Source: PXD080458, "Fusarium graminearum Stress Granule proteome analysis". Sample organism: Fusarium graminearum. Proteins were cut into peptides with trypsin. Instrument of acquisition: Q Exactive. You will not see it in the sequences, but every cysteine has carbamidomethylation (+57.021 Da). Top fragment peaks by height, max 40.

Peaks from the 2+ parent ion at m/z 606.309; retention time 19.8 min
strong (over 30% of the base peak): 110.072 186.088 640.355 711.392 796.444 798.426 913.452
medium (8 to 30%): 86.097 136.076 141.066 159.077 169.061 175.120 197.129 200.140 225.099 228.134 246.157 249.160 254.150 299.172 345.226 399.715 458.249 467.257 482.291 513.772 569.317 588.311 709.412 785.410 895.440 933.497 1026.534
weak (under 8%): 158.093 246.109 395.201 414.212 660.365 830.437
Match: ANLDSAASHVAR
Estimated confidence: confident
Runners-up: none in contention
Modifications: none; Elemental formula: C49H82N18O18; Calculated mass: 1210.6054 Da; Bonds covered: 9 of 11; Protein match: CN hydrolase domain-containing protein (FUG_LOCUS35042, A0A2H3FJA6); Location: 62-73; Stretches of unproven order: A1-N2, S8-H9
Peak assignments: 175.120 y1, 246.157 y2, 345.226 y3, 569.317 y5, 640.355 y6, 711.392 y7, 798.426 y8, 399.715 y8^2+, 913.452 y9, 1026.534 y10, 513.772 y10^2+, 186.088 b2, 299.172 b3, 895.440 y9-H2O, 169.061 b2-NH3, 158.093 a2, 141.066 int(SA-H2O), 159.077 int(SA), 200.140 int(NL-CO), 225.099 int(SH), 228.134 int(NL), 86.097 imm(L/I), 110.072 imm(H)